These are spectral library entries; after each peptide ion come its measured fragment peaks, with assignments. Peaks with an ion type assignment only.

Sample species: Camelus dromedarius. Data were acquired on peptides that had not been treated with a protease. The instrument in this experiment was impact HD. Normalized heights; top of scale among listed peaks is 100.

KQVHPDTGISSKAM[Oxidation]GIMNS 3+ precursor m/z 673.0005
351.1320,57 (y3)
353.1870,20 (b6++)
403.7100,17 (b7++)
423.2140,12 (b8-H2O++)
488.7640,84 (b9++)
493.2880,100 (b4)
521.2370,18 (y5)
532.2800,46 (b10++)
667.3240,79 (precursor-NH3+++)
668.2760,12 (y6)
705.3660,15 (b6)
748.8780,20 (b14++)
762.8560,19 (y15++)
777.3920,12 (b15++)
833.9320,89 (b16++)
863.4390,80 (b8)
899.4510,70 (b17++)
936.4220,14 (y9-H2O)
954.4470,25 (y9)
956.4700,18 (b18++)
976.5210,20 (b9)
1041.4670,37 (y10)
1278.6780,15 (b12)
Estimated confidence: near certain, 99%